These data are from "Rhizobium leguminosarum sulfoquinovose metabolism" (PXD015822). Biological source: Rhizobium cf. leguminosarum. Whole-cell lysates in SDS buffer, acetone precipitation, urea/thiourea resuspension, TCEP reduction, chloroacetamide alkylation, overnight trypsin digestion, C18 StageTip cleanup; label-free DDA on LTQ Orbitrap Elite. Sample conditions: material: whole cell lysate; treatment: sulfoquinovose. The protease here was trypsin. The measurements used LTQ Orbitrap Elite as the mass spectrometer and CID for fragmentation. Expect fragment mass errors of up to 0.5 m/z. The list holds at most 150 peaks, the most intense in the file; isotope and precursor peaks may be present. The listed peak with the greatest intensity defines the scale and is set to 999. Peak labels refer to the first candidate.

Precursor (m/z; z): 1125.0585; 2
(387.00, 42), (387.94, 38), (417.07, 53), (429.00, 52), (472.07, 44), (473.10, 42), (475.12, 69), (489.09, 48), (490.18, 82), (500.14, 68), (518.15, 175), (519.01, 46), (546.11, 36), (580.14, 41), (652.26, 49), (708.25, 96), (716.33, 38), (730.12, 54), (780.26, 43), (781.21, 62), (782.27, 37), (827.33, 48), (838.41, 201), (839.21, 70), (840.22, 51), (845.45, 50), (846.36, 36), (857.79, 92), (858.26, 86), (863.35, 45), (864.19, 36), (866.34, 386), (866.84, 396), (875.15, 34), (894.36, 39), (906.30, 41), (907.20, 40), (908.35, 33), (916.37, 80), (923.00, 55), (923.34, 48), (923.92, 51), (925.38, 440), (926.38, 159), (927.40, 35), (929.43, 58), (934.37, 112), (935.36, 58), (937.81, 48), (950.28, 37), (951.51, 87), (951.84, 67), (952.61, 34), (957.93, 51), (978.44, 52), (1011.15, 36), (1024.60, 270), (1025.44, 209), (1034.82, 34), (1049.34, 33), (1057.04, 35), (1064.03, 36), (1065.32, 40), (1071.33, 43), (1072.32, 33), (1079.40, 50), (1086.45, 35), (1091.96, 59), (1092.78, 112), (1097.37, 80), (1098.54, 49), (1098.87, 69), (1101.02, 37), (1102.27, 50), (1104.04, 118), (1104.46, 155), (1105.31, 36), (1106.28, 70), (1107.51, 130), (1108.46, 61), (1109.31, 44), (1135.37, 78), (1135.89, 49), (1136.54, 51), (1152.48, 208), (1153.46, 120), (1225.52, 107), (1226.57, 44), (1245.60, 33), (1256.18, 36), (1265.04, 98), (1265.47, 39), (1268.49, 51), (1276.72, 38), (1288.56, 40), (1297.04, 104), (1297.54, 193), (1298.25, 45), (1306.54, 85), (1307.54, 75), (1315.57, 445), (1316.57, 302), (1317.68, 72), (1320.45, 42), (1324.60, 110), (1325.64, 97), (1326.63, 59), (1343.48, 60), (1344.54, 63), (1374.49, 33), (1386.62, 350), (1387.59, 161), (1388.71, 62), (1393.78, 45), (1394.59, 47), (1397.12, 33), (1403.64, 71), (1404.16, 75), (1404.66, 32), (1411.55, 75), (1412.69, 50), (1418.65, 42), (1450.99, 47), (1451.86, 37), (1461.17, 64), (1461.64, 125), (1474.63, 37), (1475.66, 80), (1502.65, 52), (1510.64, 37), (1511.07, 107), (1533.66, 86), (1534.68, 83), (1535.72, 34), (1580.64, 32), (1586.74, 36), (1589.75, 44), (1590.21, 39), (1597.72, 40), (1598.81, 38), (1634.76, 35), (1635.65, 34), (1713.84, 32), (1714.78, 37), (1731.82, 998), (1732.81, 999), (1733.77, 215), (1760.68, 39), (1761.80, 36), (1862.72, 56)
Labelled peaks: y15+ 13C at 1732.81; y15+ at 1731.82; y11+ at 1315.57; y8+ at 925.38; y15++ at 866.84; y12+ at 1386.62; y11+ 13C at 1316.57; y9+ at 1024.60; y9+ 13C at 1025.44; y10+ at 1152.48; y7+ at 838.41; y11-H2O+ at 1297.54; b5+ at 518.15; y12+ 13C at 1387.59; y8+ 13C at 926.38; y10+ 13C at 1153.46; b9+ at 934.37; b12+ at 1324.60; b11+ at 1225.52; b12+ 13C at 1325.64; y17++ at 951.51; y13+ at 1533.66; b12-H2O+ at 1306.54; y13+ 13C at 1534.68; a5+ at 490.18; b10+ at 1097.37; b9-H2O+ at 916.37; b13+ at 1411.55; y7+ 13C at 839.21; b5-H2O+ at 500.14; b9+ 13C at 935.36; b10-H2O+ at 1079.40; b13+ 13C at 1412.69; b10+ 13C at 1098.54; y5+ at 652.26; b13-NH3+ at 1394.59; b5+ 13C at 519.01; b8+ at 863.35; b11+ 13C at 1226.57; b4-H2O+ at 387.00; a9+ at 906.30; b15+ at 1597.72; b16+ at 1760.68; b15+ 13C at 1598.81; b7+ at 716.33; b16+ 13C at 1761.80; y14+ at 1634.76; y14+ 13C at 1635.65; y15-H2O+ at 1713.84; b15-NH3+ at 1580.64
Top hit: EAFGLPTFAYQVSGEYTQIK
Certainty: almost certain
Monoisotopic mass: 2248.1052 Da | Precursor mass error: -1.2 ppm | Share of listed intensity explained: 57% | Bond coverage: 12 of 19 | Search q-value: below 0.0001 | Precursor neutral mass: 2248.102 Da | Order not shown by the fragments: E1-F3, G4-L5, G14-E15, T17-K20